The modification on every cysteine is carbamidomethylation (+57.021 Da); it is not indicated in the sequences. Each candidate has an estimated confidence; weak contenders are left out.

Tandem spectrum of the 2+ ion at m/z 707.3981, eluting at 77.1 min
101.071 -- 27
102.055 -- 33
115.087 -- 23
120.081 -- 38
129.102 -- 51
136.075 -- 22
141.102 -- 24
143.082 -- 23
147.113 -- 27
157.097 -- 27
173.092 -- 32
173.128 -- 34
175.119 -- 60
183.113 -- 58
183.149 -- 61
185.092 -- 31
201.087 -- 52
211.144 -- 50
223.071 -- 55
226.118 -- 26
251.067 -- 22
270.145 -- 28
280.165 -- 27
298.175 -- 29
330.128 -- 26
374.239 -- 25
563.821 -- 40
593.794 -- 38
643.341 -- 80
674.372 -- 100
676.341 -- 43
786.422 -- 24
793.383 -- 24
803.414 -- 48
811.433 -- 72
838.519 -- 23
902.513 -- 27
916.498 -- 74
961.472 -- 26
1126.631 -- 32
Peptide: VTSPLLEPTSIEK
ID confidence: fairly confident
Competing matches: -
Modifications: none
Calculated mass: 1412.7763 Da
Mass error: +3.8 ppm
Matched intensity: 37%
Measured neutral mass: 1412.782 Da
Peak annotations: {"674.372": "y6", "916.498": "y8", "183.113": "b2-H2O", "129.102": "y1-H2O", "803.414": "y7", "563.821": "y10²⁺", "173.128": "a2", "102.055": "immonium E", "1126.631": "y10", "298.175": "internal SPL", "270.145": "b3-H2O", "147.113": "y1", "280.165": "internal SPL-H2O"}
Another precursor seems to contribute: AEEAPPAAGEAGAALPAPGDGGIK (3+), giving b2 201.087, b3 330.128, y4 374.239, y7 643.341, y9 811.433

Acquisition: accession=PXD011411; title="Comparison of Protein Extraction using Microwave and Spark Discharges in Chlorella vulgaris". Material from Chlorella vulgaris was analysed. The sample: material: whole cells; treatment: spark discharge; extract: pellet; time: directly processed. Digest: trypsin. The mass spectrometer used was Q Exactive, with HCD as the fragmentation method.